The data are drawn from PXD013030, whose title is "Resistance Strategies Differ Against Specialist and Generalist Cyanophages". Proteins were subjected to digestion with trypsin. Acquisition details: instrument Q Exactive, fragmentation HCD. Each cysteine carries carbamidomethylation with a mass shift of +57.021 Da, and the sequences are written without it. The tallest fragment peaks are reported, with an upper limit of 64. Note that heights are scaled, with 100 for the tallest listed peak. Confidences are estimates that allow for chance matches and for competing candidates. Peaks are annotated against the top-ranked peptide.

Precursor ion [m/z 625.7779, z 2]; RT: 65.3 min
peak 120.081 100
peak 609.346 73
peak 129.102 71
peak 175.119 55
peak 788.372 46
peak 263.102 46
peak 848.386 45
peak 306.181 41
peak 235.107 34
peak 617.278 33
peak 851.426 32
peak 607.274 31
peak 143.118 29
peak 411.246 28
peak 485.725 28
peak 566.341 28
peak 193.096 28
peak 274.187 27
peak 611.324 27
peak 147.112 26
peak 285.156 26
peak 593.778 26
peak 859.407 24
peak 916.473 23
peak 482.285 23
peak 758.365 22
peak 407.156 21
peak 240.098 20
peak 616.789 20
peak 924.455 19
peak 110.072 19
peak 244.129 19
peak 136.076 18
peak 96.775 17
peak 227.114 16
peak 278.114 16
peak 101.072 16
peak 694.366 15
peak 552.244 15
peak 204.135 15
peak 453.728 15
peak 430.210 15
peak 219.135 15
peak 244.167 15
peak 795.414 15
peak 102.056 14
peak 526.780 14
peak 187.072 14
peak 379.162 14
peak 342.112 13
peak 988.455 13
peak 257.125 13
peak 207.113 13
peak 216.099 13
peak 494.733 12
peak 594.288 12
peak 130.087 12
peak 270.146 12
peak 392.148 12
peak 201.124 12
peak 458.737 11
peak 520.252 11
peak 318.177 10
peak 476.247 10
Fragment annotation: 175.119: y1 +R, 274.187: y2 +V, 411.246: y3 +H, 482.285: y4 +A, 611.324: y5 +E, 758.365: y6 +M[+15.9949], 859.407: y7 +T, 430.210: y7++, 988.455: y8 +E, 494.733: y8++, 552.244: y9++ +D, 263.102: b2 +FD, 392.148: b3 +E, 694.366: y6-CH4SO, 795.414: y7-CH4SO, 924.455: y8-CH4SO, 485.725: y8-H2O++, 235.107: a2, 593.778: parent-CH4SO++, 102.056: imm E, 110.072: imm H, 120.081: imm F
Proposed sequence: FDETM[+15.9949]EAHVR
Est. probability: 0.99
Other candidates: none close
Calculated mass: 1249.5397 Da
Precursor error: +1.2 ppm
Matched intensity: 39%
Neutral mass: 1249.541 Da